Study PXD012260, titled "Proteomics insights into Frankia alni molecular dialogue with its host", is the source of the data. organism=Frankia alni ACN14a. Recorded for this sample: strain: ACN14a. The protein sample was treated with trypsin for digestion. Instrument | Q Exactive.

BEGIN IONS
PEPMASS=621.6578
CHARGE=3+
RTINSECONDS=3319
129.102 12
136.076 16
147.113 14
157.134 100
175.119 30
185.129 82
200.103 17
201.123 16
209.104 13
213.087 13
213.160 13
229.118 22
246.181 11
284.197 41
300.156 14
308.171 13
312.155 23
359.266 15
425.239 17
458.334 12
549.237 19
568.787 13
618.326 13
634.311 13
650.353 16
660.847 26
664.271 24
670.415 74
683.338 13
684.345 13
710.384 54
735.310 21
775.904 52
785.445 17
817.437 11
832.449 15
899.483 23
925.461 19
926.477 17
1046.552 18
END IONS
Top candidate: AIVEATTMFNDPDVLVK - 99%
Precursor mass error: +1.1 ppm | Intensity explained: 56% | Backbone bonds with an ion: 10 of 16 | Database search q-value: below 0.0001 | From protein: Pyridoxal 5'-phosphate synthase subunit PdxS (pdx1, Q0RNV1) | Residues: 266-282 | Species: Frankia alni | Precursor neutral mass: 1861.952 Da
Assignments: {"129.102": "y1-H2O", "147.113": "y1", "157.134": "a2", "185.129": "b2", "201.123": "int. VE-CO", "213.087": "int. DP", "213.160": "int. IV", "229.118": "int. VE", "246.181": "y2", "284.197": "b3", "300.156": "int. VEA", "312.155": "int. PDV", "359.266": "y3", "425.239": "int. PDVL", "458.334": "y4", "670.415": "y6", "785.445": "y7", "899.483": "y8", "1046.552": "y9"}